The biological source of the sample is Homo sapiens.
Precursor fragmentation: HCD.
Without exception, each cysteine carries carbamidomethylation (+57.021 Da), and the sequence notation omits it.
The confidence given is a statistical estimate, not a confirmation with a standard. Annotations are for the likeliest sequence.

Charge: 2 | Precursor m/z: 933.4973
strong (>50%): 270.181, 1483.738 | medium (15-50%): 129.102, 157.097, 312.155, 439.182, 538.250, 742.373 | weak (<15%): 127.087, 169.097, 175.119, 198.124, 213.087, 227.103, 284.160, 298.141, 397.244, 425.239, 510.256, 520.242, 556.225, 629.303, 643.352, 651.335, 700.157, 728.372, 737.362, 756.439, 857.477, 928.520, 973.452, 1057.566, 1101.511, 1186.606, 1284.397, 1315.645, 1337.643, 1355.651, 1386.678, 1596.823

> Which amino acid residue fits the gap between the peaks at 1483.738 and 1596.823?
It works out to 113.085, which fits leucine or isoleucine (L/I) (residue mass 113.084).

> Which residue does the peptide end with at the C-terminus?
Lysine (K).

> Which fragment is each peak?
y(6) at 643.35 | y(7) at 756.44 | y(8) at 857.48 | y(9) at 928.52 | y(10) at 1057.57 | y(11) at 1186.61 | y(12) at 1315.65 | y(13) at 1386.68 | y(14) at 1483.74 | y(14)(2+) at 742.37 | y(15) at 1596.82 | b(1) at 157.10 | b(2) at 270.18 | a(1) at 129.10 | int(PA) at 169.10 | int(PD) at 213.09 | int(PAE) at 298.14 | int(PAEEE) at 556.23

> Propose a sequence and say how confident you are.
* (+43.01)-ILLPAEEEATLGARPDK, probability 90%

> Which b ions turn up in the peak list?
b1 and b2.

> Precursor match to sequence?
Calculated m/z: 933.5020; error: -5.0 ppm.

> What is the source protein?
Capping protein, Arp2/3 and myosin-I linker protein 2 (CARMIL2, Q6F5E8), residues 1178 to 1194.